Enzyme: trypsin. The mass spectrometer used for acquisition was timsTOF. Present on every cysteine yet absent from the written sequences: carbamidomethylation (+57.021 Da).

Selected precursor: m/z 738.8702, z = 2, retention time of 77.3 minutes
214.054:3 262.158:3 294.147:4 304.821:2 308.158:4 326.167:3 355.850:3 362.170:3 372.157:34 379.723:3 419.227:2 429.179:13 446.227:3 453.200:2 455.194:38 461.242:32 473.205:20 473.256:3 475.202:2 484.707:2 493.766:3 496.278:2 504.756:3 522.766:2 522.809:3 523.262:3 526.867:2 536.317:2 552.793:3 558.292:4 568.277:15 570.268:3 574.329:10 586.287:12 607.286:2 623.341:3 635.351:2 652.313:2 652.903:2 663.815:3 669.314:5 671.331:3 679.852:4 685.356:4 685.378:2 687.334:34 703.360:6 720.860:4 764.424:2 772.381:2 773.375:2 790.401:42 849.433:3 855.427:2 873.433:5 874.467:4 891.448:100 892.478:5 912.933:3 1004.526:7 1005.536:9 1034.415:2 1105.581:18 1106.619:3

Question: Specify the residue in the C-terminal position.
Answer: The residue is arginine (R).

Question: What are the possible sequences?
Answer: (pyro)-QLM(ox)TLTSELSQAR (confident)

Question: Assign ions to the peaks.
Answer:
| m/z | ion |
|---|---|
| 461.242 | y4 |
| 574.329 | y5 |
| 703.360 | y6 |
| 790.401 | y7 |
| 891.448 | y8 |
| 446.227 | y8^2 |
| 1004.526 | y9 |
| 1105.581 | y10 |
| 372.157 | b3 |
| 473.205 | b4 |
| 586.287 | b5 |
| 687.334 | b6 |
| 685.356 | y6-H2O |
| 772.381 | y7-H2O |
| 773.375 | y7-NH3 |
| 873.433 | y8-H2O |
| 493.766 | y9-H2O^2 |
| 308.158 | b3-CH4SO |
| 455.194 | b4-H2O |
| 568.277 | b5-H2O |
| 558.292 | a5 |
| 362.170 | int(LM(ox)T) |
| 1005.536 | y9 isotope |

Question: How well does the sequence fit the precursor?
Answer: The deviation from the calculated m/z of 738.8718 is -2.1 ppm.

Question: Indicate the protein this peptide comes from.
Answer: Ezrin (EZR, P31976), residues 525 to 537.

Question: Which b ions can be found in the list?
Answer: b3, b4, b5 and b6.

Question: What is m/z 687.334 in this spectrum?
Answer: The ion at m/z 687.334 is b6, corresponding to the first 6 residues (QLMTLT), charge 1+.